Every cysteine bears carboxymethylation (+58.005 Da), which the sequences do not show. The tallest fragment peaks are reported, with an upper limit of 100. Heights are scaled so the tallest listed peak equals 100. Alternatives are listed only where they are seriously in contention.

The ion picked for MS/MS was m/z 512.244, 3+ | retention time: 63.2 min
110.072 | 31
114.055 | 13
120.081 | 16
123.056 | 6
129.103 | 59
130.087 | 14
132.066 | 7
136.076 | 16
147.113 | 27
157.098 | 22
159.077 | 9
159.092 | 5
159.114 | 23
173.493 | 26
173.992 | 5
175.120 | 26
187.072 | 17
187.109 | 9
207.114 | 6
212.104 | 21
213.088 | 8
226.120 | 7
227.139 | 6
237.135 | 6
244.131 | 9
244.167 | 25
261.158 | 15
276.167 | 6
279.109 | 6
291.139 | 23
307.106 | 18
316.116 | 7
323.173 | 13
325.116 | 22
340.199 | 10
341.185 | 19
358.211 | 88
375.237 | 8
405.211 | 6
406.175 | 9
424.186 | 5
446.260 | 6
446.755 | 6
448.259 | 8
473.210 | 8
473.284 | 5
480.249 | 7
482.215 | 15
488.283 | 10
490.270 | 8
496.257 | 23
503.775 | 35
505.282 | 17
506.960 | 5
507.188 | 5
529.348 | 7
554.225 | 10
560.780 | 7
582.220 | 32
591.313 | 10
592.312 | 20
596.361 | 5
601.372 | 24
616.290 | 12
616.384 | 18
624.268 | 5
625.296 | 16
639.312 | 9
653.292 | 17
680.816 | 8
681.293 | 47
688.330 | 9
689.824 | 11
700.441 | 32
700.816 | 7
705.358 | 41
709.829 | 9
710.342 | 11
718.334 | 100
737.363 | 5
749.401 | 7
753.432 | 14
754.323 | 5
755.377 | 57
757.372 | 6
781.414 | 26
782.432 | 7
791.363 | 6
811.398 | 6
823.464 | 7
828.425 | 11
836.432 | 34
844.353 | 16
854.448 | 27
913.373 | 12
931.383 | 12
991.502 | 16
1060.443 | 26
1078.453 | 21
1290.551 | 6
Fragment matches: 147.113 is y1 +K; 261.158 is y2 +N; 358.211 is y3 +P; 505.282 is y4 +F; 592.312 is y5 +S; 755.377 is y6 +Y; 854.448 is y7 +V; 991.502 is y8 +H; 496.257 is y8++; 560.780 is y9++ +E; 625.296 is y10++ +E; 689.824 is y11++ +E; 718.334 is y12++ +G; 157.098 is b2 +VG; 681.293 is b6; 130.087 is y1-NH3; 244.131 is y2-NH3; 340.199 is y3-H2O; 341.185 is y3-NH3; 737.363 is y6-H2O; 836.432 is y7-H2O; 616.290 is y10-H2O++; 680.816 is y11-H2O++; 129.103 is a2; 653.292 is a6; 159.077 is internal-GE-CO; 187.072 is internal-GE; 212.104 is internal-PN; 237.135 is internal-HV; 316.116 is internal-GEE; 110.072 is Imm-H; 120.081 is Imm-F; 136.076 is Imm-Y
Peptide: VGEEEHVYSFPNK (99%)
Modifications: none
Bond coverage: 12 of 12
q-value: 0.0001
Protein match: Paxillin (PXN, P49023)
Position in protein: 111-123
Species: Homo sapiens

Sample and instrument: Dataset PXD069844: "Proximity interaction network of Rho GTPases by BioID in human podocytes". Taxonomy: Homo sapiens. Sample conditions: material: immortalized podocytes, streptavidin pulldown; treatment: BioID bait Rac1; genotype: nucleotide-free mutant. Proteins were digested with trypsin. Measured on Orbitrap Fusion.